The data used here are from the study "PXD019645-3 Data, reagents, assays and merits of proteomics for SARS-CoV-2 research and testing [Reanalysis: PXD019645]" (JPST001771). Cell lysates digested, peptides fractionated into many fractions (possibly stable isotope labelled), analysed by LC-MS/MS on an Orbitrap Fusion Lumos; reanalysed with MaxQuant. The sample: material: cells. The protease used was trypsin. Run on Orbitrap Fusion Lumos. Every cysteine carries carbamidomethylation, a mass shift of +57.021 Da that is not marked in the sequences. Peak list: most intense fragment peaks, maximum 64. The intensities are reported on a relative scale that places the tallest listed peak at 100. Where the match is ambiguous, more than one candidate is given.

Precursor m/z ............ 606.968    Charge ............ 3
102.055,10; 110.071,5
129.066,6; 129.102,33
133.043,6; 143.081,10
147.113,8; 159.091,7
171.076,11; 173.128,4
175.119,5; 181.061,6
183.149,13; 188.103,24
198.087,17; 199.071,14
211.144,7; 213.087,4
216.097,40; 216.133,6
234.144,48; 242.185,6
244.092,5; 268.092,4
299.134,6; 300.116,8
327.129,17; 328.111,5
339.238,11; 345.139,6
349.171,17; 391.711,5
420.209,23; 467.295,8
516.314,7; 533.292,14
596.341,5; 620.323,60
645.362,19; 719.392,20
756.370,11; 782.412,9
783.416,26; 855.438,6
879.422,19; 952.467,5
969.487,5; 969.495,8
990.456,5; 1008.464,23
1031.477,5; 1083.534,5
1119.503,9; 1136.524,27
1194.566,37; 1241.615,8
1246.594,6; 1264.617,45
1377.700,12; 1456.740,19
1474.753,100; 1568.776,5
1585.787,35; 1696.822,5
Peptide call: NTEPLKQECVSLADSK, 99%
Modifications: only the fixed ones; Molecular formula: C75H127N21O29S; Bonds covered: 14 of 15
Peak assignments: {"1474.753": "y13", "620.323": "y6", "234.144": "y2", "1264.617": "y11", "216.097": "b2", "1585.787": "y14-H2O", "129.102": "y1-H2O", "1136.524": "y10", "188.103": "a2", "1008.464": "y9", "420.209": "y4", "719.392": "y7", "1456.740": "y13-H2O", "879.422": "y8", "198.087": "b2-H2O", "327.129": "b3-H2O", "349.171": "y3", "199.071": "b2-NH3", "533.292": "y5", "183.149": "int. PL-CO", "1377.700": "y12", "756.370": "int. PLKQEC", "339.238": "int. PLK", "102.055": "E immonium", "1119.503": "y10-NH3", "467.295": "int. PLKQ", "147.113": "y1", "211.144": "int. PL", "242.185": "int. LK", "216.133": "y2-H2O", "345.139": "b3", "133.043": "C(cam) immonium", "596.341": "int. PLKQE", "328.111": "b3-NH3", "990.456": "y9-H2O"}